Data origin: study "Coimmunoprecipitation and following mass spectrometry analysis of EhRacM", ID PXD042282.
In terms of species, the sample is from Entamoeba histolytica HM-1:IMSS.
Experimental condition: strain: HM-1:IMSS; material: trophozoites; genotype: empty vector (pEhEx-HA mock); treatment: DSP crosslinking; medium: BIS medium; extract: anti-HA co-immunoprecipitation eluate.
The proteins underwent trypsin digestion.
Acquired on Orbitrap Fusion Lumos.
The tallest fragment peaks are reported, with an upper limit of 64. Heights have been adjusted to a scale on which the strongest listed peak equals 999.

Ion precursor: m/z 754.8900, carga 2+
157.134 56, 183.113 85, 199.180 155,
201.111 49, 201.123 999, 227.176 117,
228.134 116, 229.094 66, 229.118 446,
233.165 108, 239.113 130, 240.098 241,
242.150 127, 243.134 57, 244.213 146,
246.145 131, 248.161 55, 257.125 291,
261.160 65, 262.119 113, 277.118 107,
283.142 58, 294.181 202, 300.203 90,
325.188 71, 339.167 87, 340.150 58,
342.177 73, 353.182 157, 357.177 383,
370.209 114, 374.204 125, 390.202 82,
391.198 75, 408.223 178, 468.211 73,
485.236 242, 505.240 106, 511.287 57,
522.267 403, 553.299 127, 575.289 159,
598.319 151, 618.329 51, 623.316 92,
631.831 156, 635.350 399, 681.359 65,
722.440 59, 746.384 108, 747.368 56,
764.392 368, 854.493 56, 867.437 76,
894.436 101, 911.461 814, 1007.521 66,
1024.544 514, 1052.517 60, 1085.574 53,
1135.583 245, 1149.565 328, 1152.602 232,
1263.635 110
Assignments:
a2+	201.123
internal-LN	228.134
internal-NN	229.094
b2+	229.118
internal-LF-CO	233.165
internal-LQ	242.150
internal-EL	243.134
internal-QQ	257.125
internal-LF	261.160
internal-NF	262.119
internal-FE	277.118
y2+	294.181
b3-H2O+	339.167
b3-NH3+	340.150
internal-LNN	342.177
b3+	357.177
internal-LQQ	370.209
internal-LFE	390.202
y3-NH3+	391.198
y3+	408.223
b4-NH3+	468.211
b4+	485.236
y4-NH3+	505.240
y4+	522.267
b5+	598.319
y5-NH3+	618.329
y10-H2O++	631.831
y5+	635.350
precursor-NH3++	746.384
y6-NH3+	747.368
y6+	764.392
y7-NH3+	894.436
y7+	911.461
y8-NH3+	1007.521
y8+	1024.544
y9-NH3+	1135.583
y9+	1152.602
y10-NH3+	1263.635
Best candidate: DLQQLFELNNFK
Match confidence: 99%
Mods: none | Molecular formula: C69H105N17O21 | Mass error: -1.1 ppm | Bond coverage: 9 of 11 | Protein's organism: Entamoeba histolytica | Measured neutral mass: 1507.765 Da | Residues whose order the peaks leave open: D1-L2, F11-K12